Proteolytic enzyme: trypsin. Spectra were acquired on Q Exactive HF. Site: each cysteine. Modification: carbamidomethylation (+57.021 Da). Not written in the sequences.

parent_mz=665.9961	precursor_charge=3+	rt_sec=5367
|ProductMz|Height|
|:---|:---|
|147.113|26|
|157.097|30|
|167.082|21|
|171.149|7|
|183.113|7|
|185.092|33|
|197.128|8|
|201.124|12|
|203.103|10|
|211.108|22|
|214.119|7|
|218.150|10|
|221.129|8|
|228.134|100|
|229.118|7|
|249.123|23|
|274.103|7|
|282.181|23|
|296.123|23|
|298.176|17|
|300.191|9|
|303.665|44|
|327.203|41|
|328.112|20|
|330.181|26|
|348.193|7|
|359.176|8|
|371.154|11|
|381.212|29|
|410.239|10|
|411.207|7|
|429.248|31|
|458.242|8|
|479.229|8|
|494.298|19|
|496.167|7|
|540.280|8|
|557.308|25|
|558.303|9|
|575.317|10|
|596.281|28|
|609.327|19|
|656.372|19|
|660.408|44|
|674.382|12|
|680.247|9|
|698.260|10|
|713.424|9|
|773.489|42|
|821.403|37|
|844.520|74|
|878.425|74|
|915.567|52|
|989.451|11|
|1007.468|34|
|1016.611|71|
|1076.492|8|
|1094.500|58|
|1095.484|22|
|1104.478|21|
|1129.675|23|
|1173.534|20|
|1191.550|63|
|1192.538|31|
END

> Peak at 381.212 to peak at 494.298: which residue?
Observed 113.086, residue mass 113.084, matched to leucine or isoleucine (L/I).

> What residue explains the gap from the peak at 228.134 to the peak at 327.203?
The gap is 99.069, which matches valine (V), residue mass 99.068.

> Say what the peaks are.
147.113 -> y1 +K, 218.150 -> y2 +A, 381.212 -> y3 +Y, 494.298 -> y4 +L, 609.327 -> y5 +D, 821.403 -> y7 +PD, 411.207 -> y7++, 878.425 -> y8 +G, 1007.468 -> y9 +E, 1094.500 -> y10 +S, 1191.550 -> y11 +P, 596.281 -> y11++, 228.134 -> b2 +VQ, 327.203 -> b3 +V, 674.382 -> b6 +VTF, 201.124 -> y2-NH3, 989.451 -> y9-H2O, 1076.492 -> y10-H2O, 1173.534 -> y11-H2O, 211.108 -> b2-NH3, 656.372 -> b6-H2O, 157.097 -> PS-CO internal, 167.082 -> PS-H2O internal, 185.092 -> PS internal, 221.129 -> TF-CO internal, 229.118 -> DL internal, 249.123 -> TF internal, 274.103 -> SEG internal, 282.181 -> VVT-H2O internal, 300.191 -> VVT internal, 328.112 -> PDD internal, 330.181 -> VTF-H2O internal, 348.193 -> VTF internal, 371.154 -> PSEG internal, 479.229 -> VTFM internal

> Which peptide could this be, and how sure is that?
VQVVTFMPSEGPDDLYAK
Confidence: almost certain, 99%
Other possibilities: -

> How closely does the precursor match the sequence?
From the calculated m/z, 665.9959, an error of +0.3 ppm follows.

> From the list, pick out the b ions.
b2, b3 and b6.

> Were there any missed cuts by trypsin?
There are none.

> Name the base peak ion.
m/z: 228.134 | Ion: b2 | Description: the first 2 residues (VQ), charge 1+